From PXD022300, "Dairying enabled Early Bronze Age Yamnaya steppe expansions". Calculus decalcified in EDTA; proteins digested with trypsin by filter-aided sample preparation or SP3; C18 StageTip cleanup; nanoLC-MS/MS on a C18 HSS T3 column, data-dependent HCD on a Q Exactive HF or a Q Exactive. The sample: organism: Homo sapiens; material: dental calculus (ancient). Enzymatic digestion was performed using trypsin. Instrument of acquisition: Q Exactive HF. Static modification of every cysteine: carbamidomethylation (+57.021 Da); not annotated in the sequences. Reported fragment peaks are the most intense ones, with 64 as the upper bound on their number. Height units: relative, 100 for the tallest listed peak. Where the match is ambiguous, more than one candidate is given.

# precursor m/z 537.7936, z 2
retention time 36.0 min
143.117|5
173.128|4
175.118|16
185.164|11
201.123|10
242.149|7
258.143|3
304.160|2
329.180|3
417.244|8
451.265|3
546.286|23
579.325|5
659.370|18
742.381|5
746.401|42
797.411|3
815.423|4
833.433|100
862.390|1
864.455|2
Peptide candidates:
1. AGISSIEIER (fairly high)
PTMs: none
Calculated monoisotopic mass: 1073.5717 Da
Error: +0.9 ppm
Intensity explained: 87%
Neutral mass: 1073.573 Da
Order not fixed by the main ion series: A1-I3
Ions assigned:
143.117|5 unassigned
173.128|4 int IS-CO
175.118|16 y1
185.164|11 unassigned
201.123|10 int IS
242.149|7 b3
258.143|3 int GIS
304.160|2 y2
329.180|3 b4
417.244|8 y3
451.265|3 unassigned
546.286|23 y4
579.325|5 unassigned
659.370|18 y5
742.381|5 unassigned
746.401|42 y6
797.411|3 unassigned
815.423|4 y7-H2O
833.433|100 y7
862.390|1 unassigned
864.455|2 unassigned